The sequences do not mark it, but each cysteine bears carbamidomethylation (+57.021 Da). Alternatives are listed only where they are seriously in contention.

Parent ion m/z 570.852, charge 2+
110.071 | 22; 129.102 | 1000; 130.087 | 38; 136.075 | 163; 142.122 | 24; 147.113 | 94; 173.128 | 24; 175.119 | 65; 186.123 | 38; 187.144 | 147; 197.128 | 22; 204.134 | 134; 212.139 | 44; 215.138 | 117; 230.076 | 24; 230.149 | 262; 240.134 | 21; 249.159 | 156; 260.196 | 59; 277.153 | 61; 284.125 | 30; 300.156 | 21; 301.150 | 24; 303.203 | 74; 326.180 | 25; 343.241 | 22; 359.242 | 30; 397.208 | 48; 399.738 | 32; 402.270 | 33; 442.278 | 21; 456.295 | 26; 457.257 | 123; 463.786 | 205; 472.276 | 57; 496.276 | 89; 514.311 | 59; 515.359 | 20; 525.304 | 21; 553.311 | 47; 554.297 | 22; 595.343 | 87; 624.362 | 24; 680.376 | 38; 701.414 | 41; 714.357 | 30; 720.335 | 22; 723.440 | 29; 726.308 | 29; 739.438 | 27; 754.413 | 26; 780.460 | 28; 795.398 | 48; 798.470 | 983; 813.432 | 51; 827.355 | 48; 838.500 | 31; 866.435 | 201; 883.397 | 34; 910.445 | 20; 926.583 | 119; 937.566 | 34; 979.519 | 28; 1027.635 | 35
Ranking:
1. ITKPGEIVVGK	0.50
2. LTKPGEIVVGK	0.50
Mass alone cannot separate the I and L versions.
Precursor neutral mass: 1139.689 Da
Matched peaks for the leading candidate: y1-H2O (129.102), y1-NH3 (130.087), y1 (147.113), y2-H2O (186.123), a2 (187.144), b2-H2O (197.128), y2 (204.134), internal TK-H2O (212.139), b2 (215.138), internal TK (230.149), b5++ (249.159), internal PGE (284.125), internal GEI (300.156), y3 (303.203), b3 (343.241), internal PGEI (397.208), y8++ (399.738), y4 (402.270), y9++ (463.786), internal PGEIV (496.276), y10++ (514.311), y5 (515.359), internal PGEIVV (595.343), y7 (701.414), b7 (739.438), y8-H2O (780.460), y8 (798.470), b8 (838.500), b9 (937.566)

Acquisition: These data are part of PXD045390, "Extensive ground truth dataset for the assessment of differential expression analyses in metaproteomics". Cleavage enzyme: trypsin. The mass spectrometer used was Orbitrap Exploris 480, with HCD as the fragmentation method.